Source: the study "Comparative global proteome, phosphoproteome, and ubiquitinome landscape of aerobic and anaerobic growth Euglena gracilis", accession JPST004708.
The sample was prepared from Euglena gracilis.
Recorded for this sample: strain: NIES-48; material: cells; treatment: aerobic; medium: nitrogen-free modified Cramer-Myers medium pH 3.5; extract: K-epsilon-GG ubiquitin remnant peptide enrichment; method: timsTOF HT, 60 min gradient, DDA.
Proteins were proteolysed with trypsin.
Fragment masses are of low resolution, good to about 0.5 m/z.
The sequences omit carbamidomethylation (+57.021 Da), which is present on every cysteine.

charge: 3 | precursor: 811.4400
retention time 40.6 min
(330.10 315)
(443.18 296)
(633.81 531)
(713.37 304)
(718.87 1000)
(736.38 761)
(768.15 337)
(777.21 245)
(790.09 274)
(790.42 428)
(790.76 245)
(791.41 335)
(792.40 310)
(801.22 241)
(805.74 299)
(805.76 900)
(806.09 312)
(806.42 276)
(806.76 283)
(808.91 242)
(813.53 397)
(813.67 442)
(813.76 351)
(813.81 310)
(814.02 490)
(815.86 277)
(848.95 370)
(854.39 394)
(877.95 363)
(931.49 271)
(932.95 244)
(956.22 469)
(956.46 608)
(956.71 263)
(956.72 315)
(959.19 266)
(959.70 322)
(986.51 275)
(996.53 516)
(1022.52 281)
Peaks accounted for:
718.87,b13(2+)
805.76,prec-18(3+)
736.38,y8
633.81,b11(2+)
996.53,y10
848.95,b15(2+)
877.95,b16(2+)
330.10,b3
443.18,b4
986.51,b18(2+) or y19-18(2+)
931.49,y18(2+)
First choice: EAEIKHARLAM(ox)VAFLGFATAAAK
Chance of being right: 90%
Calculated monoisotopic mass: 2431.3046 Da
Matched intensity: 37%
Protein: Chloroplast light-harvesting protein CP29 Lhcb4 (A4QPH7)
Precursor neutral mass: 2431.298 Da
Residues whose order the peaks leave open: E1-E3, H6-M11, V12-A13, F14-L15, F17-K23